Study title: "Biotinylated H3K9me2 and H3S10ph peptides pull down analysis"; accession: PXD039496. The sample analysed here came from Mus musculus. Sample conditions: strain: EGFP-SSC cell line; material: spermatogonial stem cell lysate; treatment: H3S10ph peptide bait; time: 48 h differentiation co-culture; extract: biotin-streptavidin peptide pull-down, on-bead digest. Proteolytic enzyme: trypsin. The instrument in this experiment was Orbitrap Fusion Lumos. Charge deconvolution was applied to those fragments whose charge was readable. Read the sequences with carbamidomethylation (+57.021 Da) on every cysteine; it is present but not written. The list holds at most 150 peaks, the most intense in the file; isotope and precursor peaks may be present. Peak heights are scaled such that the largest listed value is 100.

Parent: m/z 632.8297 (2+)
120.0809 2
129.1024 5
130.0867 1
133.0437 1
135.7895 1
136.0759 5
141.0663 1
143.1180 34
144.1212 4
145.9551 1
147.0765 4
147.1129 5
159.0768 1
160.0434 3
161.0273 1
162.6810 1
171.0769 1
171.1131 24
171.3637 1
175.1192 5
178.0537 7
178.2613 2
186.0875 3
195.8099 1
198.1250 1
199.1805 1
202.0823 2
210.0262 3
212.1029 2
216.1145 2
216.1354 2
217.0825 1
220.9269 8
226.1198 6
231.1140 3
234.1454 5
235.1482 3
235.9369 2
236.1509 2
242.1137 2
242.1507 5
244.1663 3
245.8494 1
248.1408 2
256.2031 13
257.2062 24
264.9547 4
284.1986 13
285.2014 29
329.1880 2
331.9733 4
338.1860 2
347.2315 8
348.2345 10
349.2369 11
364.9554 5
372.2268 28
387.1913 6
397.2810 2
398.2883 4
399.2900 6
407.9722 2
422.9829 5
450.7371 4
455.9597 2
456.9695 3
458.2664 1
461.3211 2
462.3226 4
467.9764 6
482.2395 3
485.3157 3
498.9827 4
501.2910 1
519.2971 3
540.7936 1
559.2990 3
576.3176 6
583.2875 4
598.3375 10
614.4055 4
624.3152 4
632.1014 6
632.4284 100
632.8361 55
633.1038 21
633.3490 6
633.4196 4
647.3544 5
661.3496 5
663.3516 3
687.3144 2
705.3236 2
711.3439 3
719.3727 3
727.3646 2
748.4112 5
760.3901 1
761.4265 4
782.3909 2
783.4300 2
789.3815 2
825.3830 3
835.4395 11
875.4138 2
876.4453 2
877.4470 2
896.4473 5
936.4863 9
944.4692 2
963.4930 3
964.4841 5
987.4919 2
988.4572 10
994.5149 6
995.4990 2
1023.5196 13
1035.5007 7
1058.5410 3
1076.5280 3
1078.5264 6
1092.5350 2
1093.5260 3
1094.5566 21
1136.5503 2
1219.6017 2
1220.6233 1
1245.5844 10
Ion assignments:
ion	m/z
y1+ +K	147.11
y3+ +PQ	372.23
y4+ +F	519.30
y5+ +G	576.32
y6+ +A	647.35
y7+ +T	748.41
y8+ +S	835.44
y9+ +T	936.49
y10+ +S	1023.52
y11+ +A	1094.56
b2+ +AV	171.11
b3+ +A	242.15
b4+ +S	329.19
y1-H2O+	129.10
y1-NH3+	130.09
y5-NH3+	559.30
a2+	143.12
precursor-NH3++	624.32
precursor++	632.84
Imm-F	120.08
a2+ iso1	144.12
Best candidate: AVASTSTAGFPQK, 99%
Molecular formula: C55H89N15O19
Theoretical neutral mass: 1263.6459 Da
Explained intensity: 31%
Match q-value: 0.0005
Precursor neutral mass: 1263.645 Da
Cleavage: one end was not made by the enzyme